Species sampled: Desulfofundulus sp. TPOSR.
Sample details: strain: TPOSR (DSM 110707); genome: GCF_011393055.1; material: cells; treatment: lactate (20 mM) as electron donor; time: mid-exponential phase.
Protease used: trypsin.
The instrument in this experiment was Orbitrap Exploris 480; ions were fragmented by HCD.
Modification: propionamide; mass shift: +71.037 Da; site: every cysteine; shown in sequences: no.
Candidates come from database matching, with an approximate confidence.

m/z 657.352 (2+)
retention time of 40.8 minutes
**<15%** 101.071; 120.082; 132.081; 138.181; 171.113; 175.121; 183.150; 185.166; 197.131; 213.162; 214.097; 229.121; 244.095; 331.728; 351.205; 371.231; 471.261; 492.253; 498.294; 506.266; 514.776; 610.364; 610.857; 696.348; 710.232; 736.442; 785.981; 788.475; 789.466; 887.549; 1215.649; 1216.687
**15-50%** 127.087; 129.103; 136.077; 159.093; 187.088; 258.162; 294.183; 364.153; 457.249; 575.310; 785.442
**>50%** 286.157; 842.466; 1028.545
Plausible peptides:
1. VWWGPIGEELK (prob. 90%)
Elemental formula: C64H92N14O16
Theoretical neutral mass: 1312.6816 Da
Explained intensity: 52%
Bonds covered: 4 of 10
Observed mass: 1312.689 Da
Explained peaks:
mz,ion
1028.55,y9
842.47,y8
286.16,b2
258.16,a2
159.09,imm W
785.44,y7
129.10,y1-H2O
575.31,y5
371.23,y3-H2O
171.11,internal IG
514.78,y9++
506.27,y9-NH3++